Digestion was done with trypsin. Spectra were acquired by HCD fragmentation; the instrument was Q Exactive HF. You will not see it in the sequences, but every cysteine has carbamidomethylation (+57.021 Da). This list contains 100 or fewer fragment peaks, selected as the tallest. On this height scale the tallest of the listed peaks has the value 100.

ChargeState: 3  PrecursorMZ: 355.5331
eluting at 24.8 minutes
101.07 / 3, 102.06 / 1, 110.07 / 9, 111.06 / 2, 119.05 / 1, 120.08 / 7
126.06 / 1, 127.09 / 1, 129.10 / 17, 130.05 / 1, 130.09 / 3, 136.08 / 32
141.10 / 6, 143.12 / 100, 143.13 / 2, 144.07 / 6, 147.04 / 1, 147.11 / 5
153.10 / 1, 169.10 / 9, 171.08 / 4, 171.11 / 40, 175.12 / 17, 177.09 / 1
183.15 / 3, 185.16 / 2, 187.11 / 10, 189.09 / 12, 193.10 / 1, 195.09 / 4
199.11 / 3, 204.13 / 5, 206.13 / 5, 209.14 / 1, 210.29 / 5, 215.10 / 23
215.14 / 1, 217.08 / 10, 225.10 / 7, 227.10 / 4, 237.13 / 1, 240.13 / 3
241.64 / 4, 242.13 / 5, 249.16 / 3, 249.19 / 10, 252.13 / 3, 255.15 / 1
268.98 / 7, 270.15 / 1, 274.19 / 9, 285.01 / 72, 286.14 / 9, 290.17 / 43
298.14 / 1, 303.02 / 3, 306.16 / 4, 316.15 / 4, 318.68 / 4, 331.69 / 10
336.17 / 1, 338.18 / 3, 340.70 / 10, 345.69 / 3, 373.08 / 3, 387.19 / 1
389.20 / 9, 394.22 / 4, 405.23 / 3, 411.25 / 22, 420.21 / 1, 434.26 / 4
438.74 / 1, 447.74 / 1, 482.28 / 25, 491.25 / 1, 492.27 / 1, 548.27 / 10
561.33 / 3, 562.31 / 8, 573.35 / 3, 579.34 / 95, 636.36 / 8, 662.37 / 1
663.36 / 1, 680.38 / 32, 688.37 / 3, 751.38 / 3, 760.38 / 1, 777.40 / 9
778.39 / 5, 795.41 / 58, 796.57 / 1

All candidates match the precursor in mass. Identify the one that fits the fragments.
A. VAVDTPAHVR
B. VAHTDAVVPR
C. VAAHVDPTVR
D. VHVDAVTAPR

Option A.

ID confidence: confident, 99%
Peak identities: 110.07 (imm(H)), 141.10 (int. PA-CO), 143.12 (a2), 153.10 (b2-H2O), 169.10 (int. PA), 171.11 (b2), 175.12 (y1), 187.11 (int. VD-CO), 189.09 (int. DT-CO), 199.11 (int. TP), 206.13 (y3^2), 209.14 (int. HV-CO), 215.10 (int. VD), 217.08 (int. DT), 237.13 (int. HV), 241.64 (y4^2), 274.19 (y2), 286.14 (int. AVD), 290.17 (y5^2), 298.14 (int. VDT-H2O), 306.16 (int. PAH), 316.15 (int. VDT), 331.69 (y6-H2O^2), 340.70 (y6^2), 387.19 (int. AVDT), 389.20 (y7-H2O^2), 394.22 (y3-NH3), 405.23 (int. PAHV), 411.25 (y3), 438.74 (y8-H2O^2), 447.74 (y8^2), 482.28 (y4), 562.31 (y5-NH3), 579.34 (y5), 662.37 (y6-H2O), 663.36 (y6-NH3), 680.38 (y6), 777.40 (y7-H2O), 778.39 (y7-NH3), 795.41 (y7)